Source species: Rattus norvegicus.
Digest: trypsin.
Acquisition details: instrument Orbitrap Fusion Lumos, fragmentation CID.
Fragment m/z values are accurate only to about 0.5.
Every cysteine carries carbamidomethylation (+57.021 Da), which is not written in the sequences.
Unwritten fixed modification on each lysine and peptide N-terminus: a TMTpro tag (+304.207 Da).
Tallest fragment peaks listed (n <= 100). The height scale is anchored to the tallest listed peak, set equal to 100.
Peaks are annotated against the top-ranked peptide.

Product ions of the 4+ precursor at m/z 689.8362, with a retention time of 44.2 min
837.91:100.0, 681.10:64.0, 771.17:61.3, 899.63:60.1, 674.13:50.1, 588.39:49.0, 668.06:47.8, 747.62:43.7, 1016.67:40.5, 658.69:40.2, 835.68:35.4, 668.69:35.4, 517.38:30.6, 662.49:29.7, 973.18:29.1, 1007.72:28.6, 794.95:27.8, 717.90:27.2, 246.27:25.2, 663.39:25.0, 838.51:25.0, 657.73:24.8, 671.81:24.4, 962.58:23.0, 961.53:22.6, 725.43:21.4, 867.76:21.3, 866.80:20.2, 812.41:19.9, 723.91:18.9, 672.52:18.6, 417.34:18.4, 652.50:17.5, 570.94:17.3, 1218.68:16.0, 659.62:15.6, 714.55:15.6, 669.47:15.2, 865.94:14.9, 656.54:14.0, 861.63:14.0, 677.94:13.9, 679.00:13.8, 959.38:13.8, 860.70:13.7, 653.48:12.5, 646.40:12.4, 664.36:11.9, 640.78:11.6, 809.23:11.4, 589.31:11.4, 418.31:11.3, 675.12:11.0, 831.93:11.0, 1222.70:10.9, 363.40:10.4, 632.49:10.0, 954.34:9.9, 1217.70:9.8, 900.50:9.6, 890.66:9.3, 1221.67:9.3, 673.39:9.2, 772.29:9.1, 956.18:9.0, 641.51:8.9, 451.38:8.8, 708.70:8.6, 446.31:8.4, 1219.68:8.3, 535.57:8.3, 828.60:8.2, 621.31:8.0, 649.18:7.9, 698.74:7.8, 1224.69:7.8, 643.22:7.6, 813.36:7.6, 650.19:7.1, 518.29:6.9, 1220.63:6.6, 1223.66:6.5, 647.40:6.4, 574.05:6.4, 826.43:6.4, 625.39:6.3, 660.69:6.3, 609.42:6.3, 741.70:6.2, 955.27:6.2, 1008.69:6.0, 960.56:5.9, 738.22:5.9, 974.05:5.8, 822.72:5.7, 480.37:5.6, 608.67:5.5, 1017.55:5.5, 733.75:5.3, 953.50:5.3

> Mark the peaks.
y(2) = 246.27, y(4) = 446.31, y(9)^2 = 480.37, y(5) = 517.38, y(5) iso1 = 518.29, b(7)^2 = 570.94, y(6) = 588.39, y(6) iso1 = 589.31, b(3)-NH3 or y(17)^3 = 646.40, y(7) = 725.43, b(17)^3 = 747.62, b(11)^2 = 771.17, y(15)^2 = 809.23, y(8) = 812.41, y(8) iso1 = 813.36, b(12)-H2O^2 = 826.43, b(12)^2 = 835.68, b(20)^3 = 837.91, b(13)-H2O^2 = 890.66, b(13)^2 = 899.63, b(14)^2 = 973.18, b(15)-H2O^2 = 1007.72, b(15)^2 = 1016.67

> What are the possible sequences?
QTEGTYRPSSEEQFSHAAAEAR [99%]